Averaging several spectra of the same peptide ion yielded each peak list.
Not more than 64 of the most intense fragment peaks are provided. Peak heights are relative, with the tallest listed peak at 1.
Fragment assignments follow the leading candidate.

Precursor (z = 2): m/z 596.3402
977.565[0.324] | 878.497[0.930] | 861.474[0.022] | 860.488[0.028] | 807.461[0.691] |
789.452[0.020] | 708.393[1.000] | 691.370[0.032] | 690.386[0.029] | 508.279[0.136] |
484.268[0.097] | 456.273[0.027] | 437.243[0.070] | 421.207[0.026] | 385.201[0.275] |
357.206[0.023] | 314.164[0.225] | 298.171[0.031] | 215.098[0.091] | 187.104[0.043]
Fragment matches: [(187.104, "a2+"), (215.098, "b2+"), (314.164, "b3+"), (357.206, "a4+"), (385.201, "b4+"), (421.207, "internal SAYV"), (437.243, "y3+"), (456.273, "a5+"), (484.268, "b5+"), (508.279, "y4+"), (690.386, "y6-H2O+"), (691.370, "y6-NH3+"), (708.393, "y6+"), (789.452, "y7-H2O+"), (807.461, "y7+"), (860.488, "y8-H2O+"), (861.474, "y8-NH3+"), (878.497, "y8+"), (977.565, "y9+")]
Assignment: DVVAVLSAYVR
Posterior probability: 0.99
Next best: none
Share of listed intensity explained: 99% | Bond coverage: 6 of 10 | Stretches of unproven order: D1-V2, L6-S7, Y9-R11

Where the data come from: The sample comes from Zea mays. How were the ions fragmented? By CID.